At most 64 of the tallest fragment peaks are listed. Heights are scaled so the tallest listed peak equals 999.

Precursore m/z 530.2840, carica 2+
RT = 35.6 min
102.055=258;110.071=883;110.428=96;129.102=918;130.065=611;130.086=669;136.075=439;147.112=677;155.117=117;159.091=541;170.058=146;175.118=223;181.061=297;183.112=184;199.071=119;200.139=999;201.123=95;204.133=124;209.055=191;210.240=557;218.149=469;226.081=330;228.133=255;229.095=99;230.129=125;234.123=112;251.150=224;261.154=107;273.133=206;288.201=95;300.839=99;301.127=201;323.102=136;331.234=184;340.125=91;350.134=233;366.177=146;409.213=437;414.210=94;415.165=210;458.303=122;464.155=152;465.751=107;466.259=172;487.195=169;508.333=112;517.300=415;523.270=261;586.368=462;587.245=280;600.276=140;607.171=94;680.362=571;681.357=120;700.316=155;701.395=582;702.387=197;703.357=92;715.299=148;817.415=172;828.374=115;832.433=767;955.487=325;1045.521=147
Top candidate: NLMDQAVIR (0.99)
Monoisotopic mass: 1058.5543 Da | Share of listed intensity explained: 20% | Bonds covered: 6 of 8 | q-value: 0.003
Annotated peaks:
102.055=258 unassigned;110.071=883 unassigned;110.428=96 unassigned;129.102=918 unassigned;130.065=611 unassigned;130.086=669 unassigned;136.075=439 unassigned;147.112=677 unassigned;155.117=117 unassigned;159.091=541 unassigned;170.058=146 unassigned;175.118=223 y1;181.061=297 unassigned;183.112=184 unassigned;199.071=119 unassigned;200.139=999 a2;201.123=95 unassigned;204.133=124 unassigned;209.055=191 unassigned;210.240=557 unassigned;218.149=469 unassigned;226.081=330 unassigned;228.133=255 b2;229.095=99 unassigned;230.129=125 unassigned;234.123=112 unassigned;251.150=224 unassigned;261.154=107 unassigned;273.133=206 unassigned;288.201=95 y2;300.839=99 unassigned;301.127=201 unassigned;323.102=136 unassigned;331.234=184 unassigned;340.125=91 unassigned;350.134=233 unassigned;366.177=146 unassigned;409.213=437 unassigned;414.210=94 unassigned;415.165=210 unassigned;458.303=122 y4;464.155=152 unassigned;465.751=107 unassigned;466.259=172 unassigned;487.195=169 unassigned;508.333=112 unassigned;517.300=415 unassigned;523.270=261 unassigned;586.368=462 y5;587.245=280 unassigned;600.276=140 unassigned;607.171=94 unassigned;680.362=571 unassigned;681.357=120 unassigned;700.316=155 unassigned;701.395=582 y6;702.387=197 unassigned;703.357=92 unassigned;715.299=148 unassigned;817.415=172 unassigned;828.374=115 unassigned;832.433=767 y7;955.487=325 unassigned;1045.521=147 unassigned
Likely interfering peptide: ENNWDLHYGEIAK (3+, m/z 530.25): y1 147.11, y2 218.15, y3 331.23, y5 517.30, y6 680.36, y7 817.42, y9 1045.52

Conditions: Enzyme: trypsin. Spectra from Q Exactive HF.